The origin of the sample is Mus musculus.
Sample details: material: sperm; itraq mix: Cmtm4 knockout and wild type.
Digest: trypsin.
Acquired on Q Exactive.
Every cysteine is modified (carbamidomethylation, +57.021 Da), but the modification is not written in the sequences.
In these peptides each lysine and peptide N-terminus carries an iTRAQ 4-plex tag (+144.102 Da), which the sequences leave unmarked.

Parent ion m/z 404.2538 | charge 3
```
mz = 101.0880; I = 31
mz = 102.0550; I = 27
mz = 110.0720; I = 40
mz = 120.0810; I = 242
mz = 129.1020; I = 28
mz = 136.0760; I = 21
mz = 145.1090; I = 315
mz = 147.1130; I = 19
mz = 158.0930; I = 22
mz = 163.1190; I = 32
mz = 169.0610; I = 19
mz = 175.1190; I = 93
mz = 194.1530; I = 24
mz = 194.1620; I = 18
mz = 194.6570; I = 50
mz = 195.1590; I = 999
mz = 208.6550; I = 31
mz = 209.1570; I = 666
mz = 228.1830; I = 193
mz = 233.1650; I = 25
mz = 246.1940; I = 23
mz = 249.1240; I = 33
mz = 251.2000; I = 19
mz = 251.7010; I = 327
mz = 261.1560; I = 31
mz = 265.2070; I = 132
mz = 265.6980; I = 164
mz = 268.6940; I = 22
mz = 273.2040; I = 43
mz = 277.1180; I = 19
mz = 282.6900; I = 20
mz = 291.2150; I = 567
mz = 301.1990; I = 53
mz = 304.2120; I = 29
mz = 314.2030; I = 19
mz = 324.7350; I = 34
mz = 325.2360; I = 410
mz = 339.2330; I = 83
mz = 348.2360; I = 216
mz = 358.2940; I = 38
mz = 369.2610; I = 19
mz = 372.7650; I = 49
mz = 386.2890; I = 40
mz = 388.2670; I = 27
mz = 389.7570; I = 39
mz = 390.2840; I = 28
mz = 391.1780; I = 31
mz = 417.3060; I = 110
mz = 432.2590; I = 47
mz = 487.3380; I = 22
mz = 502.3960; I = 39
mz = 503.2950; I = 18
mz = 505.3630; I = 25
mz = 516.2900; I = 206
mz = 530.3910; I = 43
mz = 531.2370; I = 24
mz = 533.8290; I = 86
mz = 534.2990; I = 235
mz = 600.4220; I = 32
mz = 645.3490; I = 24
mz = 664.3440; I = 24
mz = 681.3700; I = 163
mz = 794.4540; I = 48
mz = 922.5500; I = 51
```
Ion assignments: 291.2150 [y1], 348.2360 [y2], 534.2990 [y4], 681.3700 [y5], 794.4540 [y6], 417.3060 [b1], 209.1570 [b1^2], 530.3910 [b2], 265.6980 [b2^2], 339.2330 [b3^2], 273.2040 [y1-H2O], 516.2900 [y4-H2O], 664.3440 [y5-NH3], 502.3960 [a2], 249.1240 [internal FE-CO], 277.1180 [internal FE], 102.0550 [immonium E], 120.0810 [immonium F], 145.1090 [cleaved tag]
ID: KIFEGGK
Match probability: 0.50
Other contenders: KLFEGGK, 0.50
I/L variants: identical fragment masses.
Precursor neutral mass: 1209.740 Da